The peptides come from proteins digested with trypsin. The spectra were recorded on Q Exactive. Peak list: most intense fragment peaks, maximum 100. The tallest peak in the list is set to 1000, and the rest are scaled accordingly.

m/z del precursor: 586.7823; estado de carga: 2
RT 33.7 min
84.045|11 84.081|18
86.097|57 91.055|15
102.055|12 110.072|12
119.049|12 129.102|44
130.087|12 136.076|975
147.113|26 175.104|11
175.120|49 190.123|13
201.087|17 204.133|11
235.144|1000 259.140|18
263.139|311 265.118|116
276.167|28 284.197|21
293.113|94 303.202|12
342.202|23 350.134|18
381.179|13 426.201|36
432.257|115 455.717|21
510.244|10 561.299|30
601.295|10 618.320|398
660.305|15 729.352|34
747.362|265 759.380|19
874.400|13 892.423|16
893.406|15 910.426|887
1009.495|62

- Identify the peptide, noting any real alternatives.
  - YVYEGEGVTR (firm, 99%)

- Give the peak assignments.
  84.045 = Imm-E-H2O, 102.055 = Imm-E, 136.076 = Imm-Y, 175.120 = y1, 235.144 = a2, 259.140 = y2-NH3, 263.139 = b2, 265.118 = internal YE-CO, 276.167 = y2, 293.113 = internal YE, 350.134 = internal YEG, 426.201 = b3, 432.257 = y4, 455.717 = y8++, 561.299 = y5, 601.295 = y6-NH3, 618.320 = y6, 729.352 = y7-H2O, 747.362 = y7, 892.423 = y8-H2O, 893.406 = y8-NH3, 910.426 = y8, 1009.495 = y9

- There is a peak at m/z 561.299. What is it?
  For m/z 561.299, the assignment is y5: the last 5 residues (EGVTR), charge 1+.

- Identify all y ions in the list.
  y1, y2, y4, y5, y6, y7, y8 and y9.